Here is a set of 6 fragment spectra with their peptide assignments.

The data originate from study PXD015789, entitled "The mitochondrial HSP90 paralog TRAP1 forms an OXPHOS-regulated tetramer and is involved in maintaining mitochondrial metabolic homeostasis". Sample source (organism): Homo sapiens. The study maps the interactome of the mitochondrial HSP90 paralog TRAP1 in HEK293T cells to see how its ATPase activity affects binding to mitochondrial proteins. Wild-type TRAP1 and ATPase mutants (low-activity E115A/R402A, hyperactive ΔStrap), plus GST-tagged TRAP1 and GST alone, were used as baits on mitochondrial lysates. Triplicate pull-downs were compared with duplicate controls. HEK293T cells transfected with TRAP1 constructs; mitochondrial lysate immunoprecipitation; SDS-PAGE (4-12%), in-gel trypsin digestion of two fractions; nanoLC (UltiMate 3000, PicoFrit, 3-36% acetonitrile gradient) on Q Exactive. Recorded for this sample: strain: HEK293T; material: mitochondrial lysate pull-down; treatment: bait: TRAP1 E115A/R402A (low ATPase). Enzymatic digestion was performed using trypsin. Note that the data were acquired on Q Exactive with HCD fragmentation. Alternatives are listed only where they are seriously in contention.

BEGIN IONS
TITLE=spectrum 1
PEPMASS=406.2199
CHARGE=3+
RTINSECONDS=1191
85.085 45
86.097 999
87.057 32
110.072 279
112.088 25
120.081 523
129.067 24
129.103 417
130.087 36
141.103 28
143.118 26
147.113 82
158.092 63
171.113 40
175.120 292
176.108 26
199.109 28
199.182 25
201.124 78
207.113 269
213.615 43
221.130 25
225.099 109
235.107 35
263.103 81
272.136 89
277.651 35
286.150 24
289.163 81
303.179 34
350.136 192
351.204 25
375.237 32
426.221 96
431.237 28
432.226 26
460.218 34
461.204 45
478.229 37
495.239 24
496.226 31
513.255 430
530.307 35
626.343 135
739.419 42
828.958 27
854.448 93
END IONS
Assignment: KSFDLISHNR (prob. 0.99)
Modified residues: none
Matched intensity: 80%
Taxon: Homo sapiens
Peak identities:
- y1, 175.120
- y2, 289.163
- y3, 426.221
- y3^2+, 213.615
- y4, 513.255
- y5, 626.343
- y6, 739.419
- y7, 854.448
- b4, 478.229
- y1-17, 158.092
- y2-17, 272.136
- y4-18, 495.239
- y4-17, 496.226
- b2-17, 199.109
- b4-18, 460.218
- b4-17, 461.204
- int(IS), 201.124
- int(SF-28), 207.113
- int(SH), 225.099
- int(SF), 235.107
- int(FD), 263.103
- int(SFD), 350.136
- Imm-L/I, 86.097
- Imm-N, 87.057
- Imm-H, 110.072
- Imm-R-17, 112.088
- Imm-F, 120.081

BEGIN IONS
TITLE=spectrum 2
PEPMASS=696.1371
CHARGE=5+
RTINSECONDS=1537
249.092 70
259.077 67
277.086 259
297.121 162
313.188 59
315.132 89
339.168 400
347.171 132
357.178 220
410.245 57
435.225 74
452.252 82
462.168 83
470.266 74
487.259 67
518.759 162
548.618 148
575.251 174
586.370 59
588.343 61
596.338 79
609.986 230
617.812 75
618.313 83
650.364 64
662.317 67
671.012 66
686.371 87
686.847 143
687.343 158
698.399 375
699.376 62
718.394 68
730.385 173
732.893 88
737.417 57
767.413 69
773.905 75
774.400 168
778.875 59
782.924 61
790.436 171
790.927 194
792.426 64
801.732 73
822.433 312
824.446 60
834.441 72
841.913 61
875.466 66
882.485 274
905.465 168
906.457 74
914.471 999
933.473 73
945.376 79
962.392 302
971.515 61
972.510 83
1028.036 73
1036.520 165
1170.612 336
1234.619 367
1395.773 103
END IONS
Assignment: NVGNNSFNDIM[Oxidation]EANLPSPSPKPTPSSDM[Oxidation]TVRK (prob. 0.90)
Modified residues: oxidation on M11 and oxidation on M28
Matched intensity: 51%
Taxon: Homo sapiens
Peak identities:
- y5, 650.364
- y9, 1036.520
- y9^2+, 518.759
- y11, 1234.619
- y11^2+, 617.812
- y13^2+, 730.385
- y13^3+, 487.259
- y14^2+, 773.905
- y15^2+, 822.433
- y15^3+, 548.618
- y17^2+, 914.471
- y17^3+, 609.986
- y19^2+, 1028.036
- b9, 962.392
- y5-64, 586.370
- y8-64, 875.466
- y9-64, 972.510
- y11-64, 1170.612
- y13-64, 1395.773
- y17-18^2+, 905.465
- b9-17, 945.376
- int(EAN-18), 297.121
- int(SPK), 313.188
- int(EAN), 315.132
- int(PSPK), 410.245
- int(M[Oxidation]EAN), 462.168
- y11^2+ M+1, 618.313

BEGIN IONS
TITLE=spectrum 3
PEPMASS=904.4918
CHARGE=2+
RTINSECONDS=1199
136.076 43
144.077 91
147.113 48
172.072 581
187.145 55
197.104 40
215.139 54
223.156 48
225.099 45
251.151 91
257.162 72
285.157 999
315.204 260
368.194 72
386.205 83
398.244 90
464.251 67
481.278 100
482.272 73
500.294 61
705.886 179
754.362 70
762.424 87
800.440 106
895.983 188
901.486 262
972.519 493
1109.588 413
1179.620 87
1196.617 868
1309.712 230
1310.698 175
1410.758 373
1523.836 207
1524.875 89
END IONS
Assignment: NGILTISHATSNRQPAK (prob. 0.99)
Modified residues: none
Matched intensity: 86%
Taxon: Homo sapiens
Peak identities:
- y1, 147.113
- y3, 315.204
- y7, 800.440
- y8, 901.486
- y9, 972.519
- y10, 1109.588
- y11, 1196.617
- y12, 1309.712
- y13, 1410.758
- y13^2+, 705.886
- y14, 1523.836
- y14^2+, 762.424
- b2, 172.072
- b3, 285.157
- b4, 398.244
- b5-18, 481.278
- a2, 144.077
- a3, 257.162
- precursor-17^2+, 895.983
- int(LT-28), 187.145
- int(SH-28), 197.104
- int(LT), 215.139
- int(SH), 225.099

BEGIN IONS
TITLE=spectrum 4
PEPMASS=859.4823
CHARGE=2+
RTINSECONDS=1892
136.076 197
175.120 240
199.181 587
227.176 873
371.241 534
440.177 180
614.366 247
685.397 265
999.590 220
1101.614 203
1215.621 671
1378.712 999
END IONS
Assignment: LLIYDTSNLASGVPVR (prob. 0.90)
Modified residues: none
Matched intensity: 88%
Peak identities:
- y1, 175.120
- y3, 371.241
- y6, 614.366
- y7, 685.397
- y12, 1215.621
- y13, 1378.712
- b2, 227.176
- a2, 199.181
- Imm-Y, 136.076

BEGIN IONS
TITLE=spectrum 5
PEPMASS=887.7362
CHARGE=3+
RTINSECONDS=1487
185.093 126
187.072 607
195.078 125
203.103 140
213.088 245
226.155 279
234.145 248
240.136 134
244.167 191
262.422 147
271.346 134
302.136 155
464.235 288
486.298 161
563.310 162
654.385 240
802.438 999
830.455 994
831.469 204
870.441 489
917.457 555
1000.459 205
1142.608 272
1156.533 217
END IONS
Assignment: GEVTEM[Oxidation]FSYEESNPKDPAAVTESK (prob. 0.90)
Modified residues: oxidation on M6
Matched intensity: 54%
Taxon: Homo sapiens
Peak identities:
- y2, 234.145
- y4, 464.235
- y5, 563.310
- y8, 802.438
- y9, 917.457
- y11, 1142.608
- b2, 187.072
- int(DP-28), 185.093
- int(DP), 213.088
- int(PK), 226.155
- int(PAA), 240.136

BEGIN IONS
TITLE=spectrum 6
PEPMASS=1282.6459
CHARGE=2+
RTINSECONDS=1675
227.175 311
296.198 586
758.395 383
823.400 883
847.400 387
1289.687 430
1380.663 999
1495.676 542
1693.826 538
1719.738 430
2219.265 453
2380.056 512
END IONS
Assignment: LISVETDIVVDHYKEEKFEDR (prob. 0.90)
Modified residues: none
Matched intensity: 72%
Taxon: Homo sapiens
Peak identities:
- y6, 823.400
- y10, 1380.663
- y11, 1495.676
- y13, 1693.826
- y13^2+, 847.400
- b2, 227.175
- b7, 758.395
- b3-18, 296.198